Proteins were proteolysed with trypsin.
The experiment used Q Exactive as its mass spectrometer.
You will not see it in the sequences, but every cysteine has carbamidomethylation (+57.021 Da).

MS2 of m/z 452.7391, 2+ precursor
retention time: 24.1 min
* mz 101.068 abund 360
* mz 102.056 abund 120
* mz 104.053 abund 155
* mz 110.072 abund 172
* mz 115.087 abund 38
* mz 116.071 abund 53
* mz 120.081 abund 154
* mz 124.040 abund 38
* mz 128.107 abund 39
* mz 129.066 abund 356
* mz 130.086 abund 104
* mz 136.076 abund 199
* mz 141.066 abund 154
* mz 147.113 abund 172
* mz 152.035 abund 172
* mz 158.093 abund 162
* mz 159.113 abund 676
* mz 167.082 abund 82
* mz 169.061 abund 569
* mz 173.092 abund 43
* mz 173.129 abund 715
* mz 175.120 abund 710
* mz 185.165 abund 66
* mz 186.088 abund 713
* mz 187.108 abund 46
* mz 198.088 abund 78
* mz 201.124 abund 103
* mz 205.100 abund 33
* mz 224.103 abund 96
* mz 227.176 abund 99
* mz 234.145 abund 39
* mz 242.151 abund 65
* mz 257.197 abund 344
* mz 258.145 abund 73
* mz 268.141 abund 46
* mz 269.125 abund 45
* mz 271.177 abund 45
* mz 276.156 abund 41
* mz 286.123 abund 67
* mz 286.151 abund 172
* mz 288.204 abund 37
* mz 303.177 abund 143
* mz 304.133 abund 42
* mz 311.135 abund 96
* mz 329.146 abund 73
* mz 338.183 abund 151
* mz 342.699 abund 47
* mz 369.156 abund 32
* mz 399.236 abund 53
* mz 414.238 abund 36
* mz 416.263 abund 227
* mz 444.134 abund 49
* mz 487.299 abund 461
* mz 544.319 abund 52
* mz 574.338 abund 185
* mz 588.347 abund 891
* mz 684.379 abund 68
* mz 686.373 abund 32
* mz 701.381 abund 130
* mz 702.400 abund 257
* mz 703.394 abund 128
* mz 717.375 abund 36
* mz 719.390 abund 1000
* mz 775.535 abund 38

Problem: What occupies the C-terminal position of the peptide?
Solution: Residue: arginine (R).

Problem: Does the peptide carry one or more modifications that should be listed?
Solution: No modifications to list.

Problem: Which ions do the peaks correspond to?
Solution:
104.053	imm M
158.093	a2
169.061	b2-17
173.092	internal TA
175.120	y1
186.088	b2
242.151	internal LQ
286.123	internal MTA-18
286.151	y2-17
303.177	y2
304.133	internal MTA
399.236	y3-17
414.238	internal TALQ
416.263	y3
487.299	y4
588.347	y5
701.381	y6-18
719.390	y6

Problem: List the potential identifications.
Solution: GQMTALQR [near certain]